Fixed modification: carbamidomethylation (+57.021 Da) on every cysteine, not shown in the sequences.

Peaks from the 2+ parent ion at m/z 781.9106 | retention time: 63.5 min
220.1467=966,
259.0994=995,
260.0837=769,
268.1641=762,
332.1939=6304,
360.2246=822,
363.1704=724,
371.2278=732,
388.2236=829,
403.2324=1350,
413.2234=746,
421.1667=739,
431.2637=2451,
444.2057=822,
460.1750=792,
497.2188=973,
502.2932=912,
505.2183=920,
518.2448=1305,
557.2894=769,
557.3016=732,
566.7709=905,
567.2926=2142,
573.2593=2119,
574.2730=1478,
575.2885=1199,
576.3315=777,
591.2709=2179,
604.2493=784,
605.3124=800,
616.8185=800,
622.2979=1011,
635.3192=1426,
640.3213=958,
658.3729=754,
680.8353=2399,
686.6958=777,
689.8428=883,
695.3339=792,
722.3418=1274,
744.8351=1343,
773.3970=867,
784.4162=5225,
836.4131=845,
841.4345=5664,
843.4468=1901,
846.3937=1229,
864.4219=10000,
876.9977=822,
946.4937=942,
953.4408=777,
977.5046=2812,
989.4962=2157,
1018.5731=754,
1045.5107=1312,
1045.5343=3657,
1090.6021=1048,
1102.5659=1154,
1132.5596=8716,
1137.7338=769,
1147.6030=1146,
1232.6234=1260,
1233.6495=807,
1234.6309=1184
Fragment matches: {"574.2730": "y4", "784.4162": "y6", "841.4345": "y7", "1045.5343": "y9", "1132.5596": "y10", "689.8428": "y12^2", "332.1939": "b3", "431.2637": "b4", "680.8353": "y12-18^2", "557.3016": "b6-18", "773.3970": "precursor-17^2", "268.1641": "int GPL", "360.2246": "int IFV"}
Suggested sequence: AIFVSGFGPLYTYK
Confidence in the match: very likely
Other contenders: none close
PTMs: none | Molecular formula: C78H111N15O19 | Theoretical neutral mass: 1561.8181 Da | Mass error: -7.3 ppm | Observed mass: 1561.807 Da

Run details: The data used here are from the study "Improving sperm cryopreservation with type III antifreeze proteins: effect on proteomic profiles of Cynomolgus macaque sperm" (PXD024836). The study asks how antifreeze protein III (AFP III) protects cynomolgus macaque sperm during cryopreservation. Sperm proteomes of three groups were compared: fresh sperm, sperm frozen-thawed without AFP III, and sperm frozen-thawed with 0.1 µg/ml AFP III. Recorded for this sample: organism: Macaca fascicularis; material: sperm. Digest: trypsin. Acquisition was done on timsTOF Pro.